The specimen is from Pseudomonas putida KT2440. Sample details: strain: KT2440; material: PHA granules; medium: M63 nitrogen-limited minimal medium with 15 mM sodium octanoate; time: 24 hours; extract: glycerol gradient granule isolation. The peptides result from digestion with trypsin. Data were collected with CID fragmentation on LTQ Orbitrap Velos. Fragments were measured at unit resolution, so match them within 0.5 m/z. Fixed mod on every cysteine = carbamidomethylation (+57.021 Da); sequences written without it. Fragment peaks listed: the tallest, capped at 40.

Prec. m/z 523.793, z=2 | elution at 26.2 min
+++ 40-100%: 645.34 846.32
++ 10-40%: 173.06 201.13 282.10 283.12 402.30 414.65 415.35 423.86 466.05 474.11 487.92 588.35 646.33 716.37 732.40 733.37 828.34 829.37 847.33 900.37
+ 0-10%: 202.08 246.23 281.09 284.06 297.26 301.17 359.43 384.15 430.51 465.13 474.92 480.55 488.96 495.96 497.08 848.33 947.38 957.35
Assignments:
ion	m/z
y9+	846.32
y7+	645.34
y8+	732.40
y9+ isotope	847.33
b2+	201.13
y7+ isotope	646.33
y6+	588.35
b4+	402.30
y8+ isotope	733.37
y9++	423.86
y10++	474.11
b10+	900.37
a2+	173.06
y3+	359.43
b4-H2O+	384.15
y10+	947.38
y2+	246.23
b3-H2O+	297.26
y4+	430.51
Peptide call: VTNSGGTALVK
Probability: 0.99
Modifications: none
Calculated mass: 1045.5768 Da
Cleavages seen: 9 of 10
Stretches of unproven order: G6-T7